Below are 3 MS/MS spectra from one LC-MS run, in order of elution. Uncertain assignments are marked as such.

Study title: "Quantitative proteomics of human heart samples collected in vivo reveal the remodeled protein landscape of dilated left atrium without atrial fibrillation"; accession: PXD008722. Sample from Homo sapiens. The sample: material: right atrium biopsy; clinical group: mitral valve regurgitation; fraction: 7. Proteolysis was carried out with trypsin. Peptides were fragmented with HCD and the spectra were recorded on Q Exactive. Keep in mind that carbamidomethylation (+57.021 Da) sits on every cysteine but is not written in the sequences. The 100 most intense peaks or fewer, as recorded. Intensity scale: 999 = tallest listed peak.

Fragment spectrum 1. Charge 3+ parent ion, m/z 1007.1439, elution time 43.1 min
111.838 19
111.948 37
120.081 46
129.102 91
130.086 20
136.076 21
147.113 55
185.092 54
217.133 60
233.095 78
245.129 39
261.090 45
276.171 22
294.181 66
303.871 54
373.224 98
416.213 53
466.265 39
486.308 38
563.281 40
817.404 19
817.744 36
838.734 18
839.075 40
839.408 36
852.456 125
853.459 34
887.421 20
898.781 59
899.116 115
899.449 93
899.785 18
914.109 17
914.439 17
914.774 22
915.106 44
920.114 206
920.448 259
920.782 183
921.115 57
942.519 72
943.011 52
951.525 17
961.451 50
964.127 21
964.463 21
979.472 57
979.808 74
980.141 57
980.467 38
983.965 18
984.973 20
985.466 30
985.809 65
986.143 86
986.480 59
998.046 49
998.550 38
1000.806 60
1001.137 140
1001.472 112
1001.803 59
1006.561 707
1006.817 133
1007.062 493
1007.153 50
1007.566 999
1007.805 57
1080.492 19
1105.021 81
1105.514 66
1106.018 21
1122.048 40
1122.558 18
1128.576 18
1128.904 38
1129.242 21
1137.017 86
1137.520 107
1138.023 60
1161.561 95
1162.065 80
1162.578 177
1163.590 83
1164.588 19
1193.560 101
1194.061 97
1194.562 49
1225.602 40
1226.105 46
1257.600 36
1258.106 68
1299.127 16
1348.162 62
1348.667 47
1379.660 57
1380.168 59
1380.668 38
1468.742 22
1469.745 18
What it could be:
1. EMPFKINQEEQRPVQMM[Oxidation]YQEATFK as its M+1 isotope, probability 50%
2. EMPFKINQEEQRPVQM[Oxidation]MYQEATFK as its M+1 isotope, probability 40%
Same sequence; the site is what is uncertain.
Observed mass: 3018.410 Da (M+1 peak)
Ion assignments, taking the likeliest candidate: 120.081 -> F immonium; 129.102 -> y1-H2O; 130.086 -> y1-NH3; 136.076 -> Y immonium; 147.113 -> y1; 233.095 -> a2; 261.090 -> b2; 276.171 -> y2-H2O; 294.181 -> y2; 373.224 -> internal PFK; 466.265 -> y4; 486.308 -> internal PFKI; 920.114 -> y22³⁺; 920.448 -> y22³⁺ isotope; 920.782 -> y22³⁺ 2nd isotope; 921.115 -> y22³⁺ 3rd isotope; 984.973 -> b16-NH3²⁺; 985.466 -> b16-NH3²⁺ isotope; 1000.806 -> p-H2O³⁺; 1001.137 -> p-NH3³⁺; 1001.472 -> p-NH3³⁺ isotope; 1001.803 -> p-NH3³⁺ 2nd isotope; 1105.021 -> y18-CH4SO²⁺; 1105.514 -> y18-CH4SO²⁺ isotope; 1106.018 -> y18-CH4SO²⁺ 2nd isotope; 1137.017 -> y18²⁺; 1137.520 -> y18²⁺ isotope; 1138.023 -> y18²⁺ 2nd isotope; 1161.561 -> y19-CH4SO²⁺; 1162.065 -> y19-CH4SO²⁺ isotope; 1193.560 -> y19²⁺; 1194.061 -> y19²⁺ isotope; 1194.562 -> y19²⁺ 2nd isotope; 1225.602 -> y20-CH4SO²⁺; 1226.105 -> y20-CH4SO²⁺ isotope; 1257.600 -> y20²⁺; 1258.106 -> y20²⁺ isotope; 1379.660 -> y22²⁺; 1380.168 -> y22²⁺ isotope; 1380.668 -> y22²⁺ 2nd isotope

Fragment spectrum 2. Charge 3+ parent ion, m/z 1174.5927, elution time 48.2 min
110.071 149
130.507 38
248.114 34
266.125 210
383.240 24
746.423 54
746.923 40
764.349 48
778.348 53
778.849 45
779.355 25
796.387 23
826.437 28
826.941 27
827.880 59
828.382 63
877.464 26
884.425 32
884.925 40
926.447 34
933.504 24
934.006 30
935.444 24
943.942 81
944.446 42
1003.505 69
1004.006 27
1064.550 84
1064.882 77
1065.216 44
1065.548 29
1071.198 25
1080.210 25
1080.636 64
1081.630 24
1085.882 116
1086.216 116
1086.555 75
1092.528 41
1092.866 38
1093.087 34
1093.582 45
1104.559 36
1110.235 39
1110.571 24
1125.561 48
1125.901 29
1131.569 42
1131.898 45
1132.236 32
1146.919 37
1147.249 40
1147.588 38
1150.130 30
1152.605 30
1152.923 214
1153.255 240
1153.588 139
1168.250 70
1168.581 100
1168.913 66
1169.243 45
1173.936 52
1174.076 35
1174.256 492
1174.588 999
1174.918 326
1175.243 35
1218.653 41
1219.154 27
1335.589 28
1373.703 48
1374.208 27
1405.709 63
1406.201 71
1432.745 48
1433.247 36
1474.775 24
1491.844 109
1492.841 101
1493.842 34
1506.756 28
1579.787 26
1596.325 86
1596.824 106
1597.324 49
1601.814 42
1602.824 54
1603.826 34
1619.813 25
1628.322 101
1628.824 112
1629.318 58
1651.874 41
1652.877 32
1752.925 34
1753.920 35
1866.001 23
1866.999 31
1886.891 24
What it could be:
1. AGHPFM[Oxidation]WNQHLGYVLTCPSNLGTGLRGGVHVK as its M+2 isotope, probability 98%
Calculated monoisotopic mass: 3518.7452 Da; Matched intensity: 26%; Observed mass: 3520.756 Da (M+2 peak)
Ion assignments: 110.071 -> H immonium; 248.114 -> b3-H2O; 266.125 -> b3; 383.240 -> y3; 746.423 -> y15²⁺; 746.923 -> y15²⁺ isotope; 778.348 -> b13²⁺; 778.849 -> b13²⁺ isotope; 779.355 -> b13²⁺ 2nd isotope; 826.437 -> y16²⁺; 826.941 -> y16²⁺ isotope; 827.880 -> b14²⁺; 828.382 -> b14²⁺ isotope; 884.425 -> b15²⁺; 884.925 -> b15²⁺ isotope; 933.504 -> y18²⁺; 934.006 -> y18²⁺ isotope; 1080.636 -> y11; 1081.630 -> y11 isotope; 1093.087 -> y21²⁺; 1093.582 -> y21²⁺ isotope; 1168.250 -> p-NH3³⁺; 1168.581 -> p-NH3³⁺ isotope; 1168.913 -> p-NH3³⁺ 2nd isotope; 1169.243 -> p-NH3³⁺ 3rd isotope; 1491.844 -> y15; 1492.841 -> y15 isotope; 1493.842 -> y15 2nd isotope; 1651.874 -> y16; 1652.877 -> y16 isotope; 1752.925 -> y17; 1753.920 -> y17 isotope; 1866.001 -> y18; 1866.999 -> y18 isotope

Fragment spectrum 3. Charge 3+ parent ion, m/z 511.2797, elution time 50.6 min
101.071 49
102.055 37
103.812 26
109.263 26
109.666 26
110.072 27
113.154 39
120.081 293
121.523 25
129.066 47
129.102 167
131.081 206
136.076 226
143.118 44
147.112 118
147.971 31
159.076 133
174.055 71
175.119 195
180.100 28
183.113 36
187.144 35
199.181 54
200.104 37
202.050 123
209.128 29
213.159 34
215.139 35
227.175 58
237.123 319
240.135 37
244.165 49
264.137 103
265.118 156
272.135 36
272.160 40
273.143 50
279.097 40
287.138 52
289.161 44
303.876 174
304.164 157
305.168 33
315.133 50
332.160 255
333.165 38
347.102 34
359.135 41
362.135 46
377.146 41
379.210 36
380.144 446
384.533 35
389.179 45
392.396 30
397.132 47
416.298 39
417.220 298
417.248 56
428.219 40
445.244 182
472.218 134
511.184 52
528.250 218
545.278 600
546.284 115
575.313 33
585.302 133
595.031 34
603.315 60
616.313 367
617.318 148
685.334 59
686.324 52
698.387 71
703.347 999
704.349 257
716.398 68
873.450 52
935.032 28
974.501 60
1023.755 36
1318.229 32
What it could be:
1. W[Dioxidation]LLLTGISAQQNR, probability 90%
Calculated monoisotopic mass: 1530.8154 Da; Error: +1.2 ppm; Matched intensity: 57%; Observed mass: 1530.817 Da
Ion assignments: 101.071 -> Q immonium; 131.081 -> internal TG-CO; 159.076 -> internal TG; 175.119 -> y1; 187.144 -> internal LT-CO; 199.181 -> internal LL-CO; 200.104 -> internal AQ; 215.139 -> internal LT; 227.175 -> internal LL; 272.135 -> y2-NH3; 272.160 -> internal LTG; 273.143 -> y4²⁺; 289.161 -> y2; 304.164 -> a2; 305.168 -> a2 isotope; 332.160 -> b2; 333.165 -> b2 isotope; 417.220 -> y3; 417.248 -> a3; 445.244 -> b3; 528.250 -> y4-NH3; 545.278 -> y4; 546.284 -> y4 isotope; 616.313 -> y5; 617.318 -> y5 isotope; 685.334 -> y6-H2O; 686.324 -> y6-NH3; 698.387 -> b6-H2O; 703.347 -> y6; 704.349 -> y6 isotope; 716.398 -> b6; 873.450 -> y8; 974.501 -> y9